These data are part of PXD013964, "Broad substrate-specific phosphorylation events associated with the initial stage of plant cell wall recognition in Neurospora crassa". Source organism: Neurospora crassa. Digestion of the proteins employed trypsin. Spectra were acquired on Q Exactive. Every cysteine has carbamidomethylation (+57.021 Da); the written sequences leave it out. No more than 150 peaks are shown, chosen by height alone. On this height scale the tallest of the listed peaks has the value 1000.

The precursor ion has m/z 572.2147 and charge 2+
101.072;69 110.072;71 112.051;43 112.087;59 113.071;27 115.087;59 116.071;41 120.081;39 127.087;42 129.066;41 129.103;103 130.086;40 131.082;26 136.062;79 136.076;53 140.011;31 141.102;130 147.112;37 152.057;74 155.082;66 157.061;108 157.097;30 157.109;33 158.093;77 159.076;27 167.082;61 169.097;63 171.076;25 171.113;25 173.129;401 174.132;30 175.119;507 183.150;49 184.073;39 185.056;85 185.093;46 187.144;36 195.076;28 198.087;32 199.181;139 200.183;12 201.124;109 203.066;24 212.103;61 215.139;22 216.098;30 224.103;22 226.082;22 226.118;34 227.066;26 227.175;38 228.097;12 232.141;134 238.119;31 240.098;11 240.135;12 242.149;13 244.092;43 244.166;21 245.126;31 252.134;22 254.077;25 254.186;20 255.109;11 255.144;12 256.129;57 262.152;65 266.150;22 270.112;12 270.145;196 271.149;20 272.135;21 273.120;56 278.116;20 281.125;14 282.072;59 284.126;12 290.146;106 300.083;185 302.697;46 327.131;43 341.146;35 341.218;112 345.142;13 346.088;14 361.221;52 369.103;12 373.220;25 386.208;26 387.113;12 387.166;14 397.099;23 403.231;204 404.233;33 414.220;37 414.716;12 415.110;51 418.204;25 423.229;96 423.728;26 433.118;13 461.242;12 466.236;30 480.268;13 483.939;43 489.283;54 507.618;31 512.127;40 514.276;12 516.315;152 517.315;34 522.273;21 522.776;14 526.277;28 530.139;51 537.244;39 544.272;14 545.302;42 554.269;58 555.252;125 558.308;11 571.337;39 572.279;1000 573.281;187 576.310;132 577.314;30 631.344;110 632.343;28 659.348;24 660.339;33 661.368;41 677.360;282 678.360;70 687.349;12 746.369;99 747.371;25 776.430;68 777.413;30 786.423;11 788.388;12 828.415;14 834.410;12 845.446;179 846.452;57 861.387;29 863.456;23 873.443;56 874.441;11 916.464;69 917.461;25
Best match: S(+79.97)DDDDIIDR (prob. 99%)
Mods: phosphorylation on S1 | Error: +1.7 ppm | Intensity explained: 22% | Backbone bonds with an ion: 6 of 8 | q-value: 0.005 | Organism: Neurospora crassa | Observed mass: 1142.415 Da | Specificity: one end was not made by the enzyme
Fragment annotation: 112.087 imm. R-NH3 | 140.011 a1 | 157.109 y1-H2O | 158.093 y1-NH3 | 175.119 y1 | 185.056 b2-H3PO4 | 272.135 y2-H2O | 273.120 y2-NH3 | 290.146 y2 | 300.083 b3-H3PO4 | 346.088 int(DDD) | 386.208 y3-NH3 | 403.231 y3 | 404.233 y3 isotope | 415.110 b4-H3PO4 | 516.315 y4 | 517.315 y4 isotope | 530.139 b5-H3PO4 | 631.344 y5 | 632.343 y5 isotope | 746.369 y6 | 747.371 y6 isotope